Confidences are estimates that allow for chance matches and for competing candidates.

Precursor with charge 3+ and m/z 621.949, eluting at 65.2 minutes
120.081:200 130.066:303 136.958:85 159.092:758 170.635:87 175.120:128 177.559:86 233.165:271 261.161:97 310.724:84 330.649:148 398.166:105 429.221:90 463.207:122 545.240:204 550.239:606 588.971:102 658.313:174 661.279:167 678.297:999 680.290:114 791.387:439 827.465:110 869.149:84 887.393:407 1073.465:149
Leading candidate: DPQGFINDWLQSQC(+57.02)R
Confidence in the match: 90%
Modified residues: carbamidomethylation on C14 | Chemical formula: C80H118N24O26S | Calculated monoisotopic mass: 1862.8370 Da | Explained intensity: 81% | Backbone bonds with an ion: 9 of 14 | Organism: Homo sapiens | Order not shown by the fragments: D1-G4, N7-D8, Q13-C14
Labelled peaks:
ion	m/z
Imm-F	120.081
Imm-W	159.092
y1	175.120
FI-CO internal	233.165
FI internal	261.161
y5-H2O^2+	330.649
b4	398.166
y3	463.207
b5	545.240
y4	550.239
b6	658.313
y5-NH3	661.279
y5	678.297
y6	791.387
b8	887.393
b9	1073.465

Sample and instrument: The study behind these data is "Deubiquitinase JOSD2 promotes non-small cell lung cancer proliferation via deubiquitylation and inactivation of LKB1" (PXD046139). Origin (species): Homo sapiens. The study asks how the deubiquitinase JOSD2 promotes non-small cell lung cancer growth, and it identifies LKB1 as a substrate whose kinase activity JOSD2 suppresses. Recorded for this sample: material: cell lysate affinity pull-down. Digestion: trypsin. MS2 spectra: HCD, acquired on Q Exactive Plus.